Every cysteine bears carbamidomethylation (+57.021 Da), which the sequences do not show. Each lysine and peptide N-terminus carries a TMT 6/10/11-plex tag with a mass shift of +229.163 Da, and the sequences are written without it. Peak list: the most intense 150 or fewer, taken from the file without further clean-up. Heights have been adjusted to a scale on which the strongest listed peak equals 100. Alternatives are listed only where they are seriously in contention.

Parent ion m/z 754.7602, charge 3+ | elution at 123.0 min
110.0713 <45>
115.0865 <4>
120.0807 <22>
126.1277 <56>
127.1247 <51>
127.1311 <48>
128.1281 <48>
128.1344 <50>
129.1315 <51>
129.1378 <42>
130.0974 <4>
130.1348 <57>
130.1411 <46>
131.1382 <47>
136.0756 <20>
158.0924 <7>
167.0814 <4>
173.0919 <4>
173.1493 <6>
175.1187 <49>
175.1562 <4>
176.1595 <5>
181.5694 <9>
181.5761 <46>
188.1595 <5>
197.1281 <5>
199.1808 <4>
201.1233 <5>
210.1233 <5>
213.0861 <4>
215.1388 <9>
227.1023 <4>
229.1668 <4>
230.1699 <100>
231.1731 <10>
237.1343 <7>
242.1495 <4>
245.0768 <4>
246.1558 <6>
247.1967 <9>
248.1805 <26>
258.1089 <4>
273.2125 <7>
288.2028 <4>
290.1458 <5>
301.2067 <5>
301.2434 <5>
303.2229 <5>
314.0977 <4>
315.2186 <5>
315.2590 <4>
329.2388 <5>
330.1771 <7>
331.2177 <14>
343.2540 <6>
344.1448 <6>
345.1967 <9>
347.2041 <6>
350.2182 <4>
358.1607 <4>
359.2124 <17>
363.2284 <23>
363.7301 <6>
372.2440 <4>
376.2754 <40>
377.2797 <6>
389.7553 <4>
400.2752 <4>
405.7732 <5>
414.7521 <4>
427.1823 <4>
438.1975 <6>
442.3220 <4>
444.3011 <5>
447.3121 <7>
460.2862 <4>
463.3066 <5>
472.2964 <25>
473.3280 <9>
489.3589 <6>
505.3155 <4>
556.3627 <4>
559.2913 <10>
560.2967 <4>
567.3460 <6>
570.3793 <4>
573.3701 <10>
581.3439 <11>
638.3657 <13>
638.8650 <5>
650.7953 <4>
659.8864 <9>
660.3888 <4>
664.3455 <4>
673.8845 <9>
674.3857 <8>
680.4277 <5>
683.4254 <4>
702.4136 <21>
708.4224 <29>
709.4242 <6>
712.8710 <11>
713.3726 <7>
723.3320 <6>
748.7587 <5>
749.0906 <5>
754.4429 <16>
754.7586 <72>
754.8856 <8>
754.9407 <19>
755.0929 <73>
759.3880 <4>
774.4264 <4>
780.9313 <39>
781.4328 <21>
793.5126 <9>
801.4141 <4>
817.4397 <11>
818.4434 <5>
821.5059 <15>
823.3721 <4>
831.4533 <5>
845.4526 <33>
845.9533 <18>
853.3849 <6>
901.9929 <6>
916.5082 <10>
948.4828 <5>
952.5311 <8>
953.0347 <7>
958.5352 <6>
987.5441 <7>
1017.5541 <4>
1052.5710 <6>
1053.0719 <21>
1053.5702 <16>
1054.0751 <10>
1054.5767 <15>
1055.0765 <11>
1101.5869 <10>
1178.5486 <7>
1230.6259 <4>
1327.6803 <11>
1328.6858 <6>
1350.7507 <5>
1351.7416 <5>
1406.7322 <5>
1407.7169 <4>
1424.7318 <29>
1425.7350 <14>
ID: ELPRIPPENAVDEILTAR [very high]
Molecular formula: C97[13C]4H169N26[15N]O31
Mass error: +0.2 ppm
Bond coverage: 16 of 17
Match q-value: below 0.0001
Identified fragments: [(126.1277, "reporter"), (127.1247, "reporter"), (127.1311, "reporter"), (128.1281, "reporter"), (128.1344, "reporter"), (129.1315, "reporter"), (129.1378, "reporter"), (130.1348, "reporter"), (130.1411, "reporter"), (131.1382, "reporter"), (158.0924, "y(1)-NH3"), (173.0919, "internal-TA"), (175.1187, "y(1)"), (197.1281, "internal-LT-H2O"), (215.1388, "internal-LT"), (227.1023, "internal-PE"), (230.1699, "intact tag"), (231.1731, "intact tag iso1"), (245.0768, "internal-DE"), (246.1558, "y(2)"), (330.1771, "y(3)-NH3"), (331.2177, "a(1)"), (344.1448, "internal-VDE"), (347.2041, "y(3)"), (358.1607, "internal-DEI"), (359.2124, "b(1)"), (363.2284, "b(4)++"), (363.7301, "b(4)++ iso1"), (438.1975, "internal-PPEN"), (444.3011, "a(2)"), (460.2862, "y(4)"), (472.2964, "b(2)"), (573.3701, "y(5)"), (581.3439, "b(8)++"), (638.3657, "b(9)++"), (638.8650, "b(9)++ iso1"), (664.3455, "y(12)++"), (673.8845, "b(10)++"), (674.3857, "b(10)++ iso1"), (702.4136, "y(6)"), (708.4224, "b(4)-NH3"), (709.4242, "b(4)-NH3 iso1"), (712.8710, "y(13)++"), (713.3726, "y(13)++ iso1"), (748.7587, "prec-H2O+++"), (749.0906, "prec-H2O+++ iso1"), (754.7586, "prec+++"), (755.0929, "prec+++ iso1"), (780.9313, "b(12)++"), (781.4328, "b(12)++ iso1"), (817.4397, "y(7)"), (818.4434, "y(7) iso1"), (821.5059, "b(5)-NH3"), (845.4526, "b(13)++"), (845.9533, "b(13)++ iso1"), (901.9929, "b(14)++"), (916.5082, "y(8)"), (952.5311, "y(17)++"), (953.0347, "y(17)++ iso1"), (958.5352, "b(15)++"), (987.5441, "y(9)"), (1101.5869, "y(10)"), (1230.6259, "y(11)"), (1327.6803, "y(12)"), (1328.6858, "y(12) iso1"), (1406.7322, "y(13)-H2O"), (1407.7169, "y(13)-NH3"), (1424.7318, "y(13)"), (1425.7350, "y(13) iso1")]

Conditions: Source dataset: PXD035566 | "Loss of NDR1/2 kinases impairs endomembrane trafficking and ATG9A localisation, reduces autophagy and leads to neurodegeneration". The sample derives from Mus musculus. The peptides result from digestion with trypsin. Instrument: Orbitrap Eclipse, HCD.